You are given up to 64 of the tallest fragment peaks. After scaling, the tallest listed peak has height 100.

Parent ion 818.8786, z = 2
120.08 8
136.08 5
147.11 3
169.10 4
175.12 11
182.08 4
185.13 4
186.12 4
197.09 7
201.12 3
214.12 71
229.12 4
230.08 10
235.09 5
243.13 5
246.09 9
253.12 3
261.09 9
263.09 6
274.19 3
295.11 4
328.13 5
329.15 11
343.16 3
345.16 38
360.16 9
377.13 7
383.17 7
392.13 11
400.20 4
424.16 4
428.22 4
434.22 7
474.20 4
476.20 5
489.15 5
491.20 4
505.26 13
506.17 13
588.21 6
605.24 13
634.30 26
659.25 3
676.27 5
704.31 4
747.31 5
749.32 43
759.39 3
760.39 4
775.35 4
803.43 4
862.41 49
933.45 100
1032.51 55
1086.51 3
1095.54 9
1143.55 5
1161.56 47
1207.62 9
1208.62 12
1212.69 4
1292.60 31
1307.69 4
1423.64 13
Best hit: VNMMEVAIDEAC(cam)VR
Posterior probability: 0.99
Protein: Phosphate-specific transport system accessory protein PhoU (phoU, A0A6L9JN68)
Organism: Photorhabdus laumondii
Precursor neutral mass: 1635.743 Da
Residues whose order the peaks leave open: V1-N2
Assignments: y(1) = 175.12; int. AI = 185.13; a(2) = 186.12; b(2)-NH3 = 197.09; int. EV-CO = 201.12; b(2) = 214.12; int. EV = 229.12; int. MM-CO = 235.09; int. NM = 246.09; int. ME = 261.09; int. MM = 263.09; y(2) = 274.19; b(3)-NH3 = 328.13; b(3) = 345.16; int. MEV = 360.16; int. NMM = 377.13; int. MME = 392.13; y(3) = 434.22; b(4) = 476.20; int. MMEV = 491.20; y(4) = 505.26; int. NMME = 506.17; b(5)-NH3 = 588.21; b(5) = 605.24; y(5) = 634.30; b(6) = 704.31; y(6) = 749.32; b(7) = 775.35; y(7) = 862.41; y(8) = 933.45; y(9) = 1032.51; y(10)-H2O = 1143.55; y(10) = 1161.56; y(11) = 1292.60; y(12) = 1423.64

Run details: The sample analysed here came from Photorhabdus laumondii. Protease for the digest: trypsin. For these measurements the instrument was Q Exactive.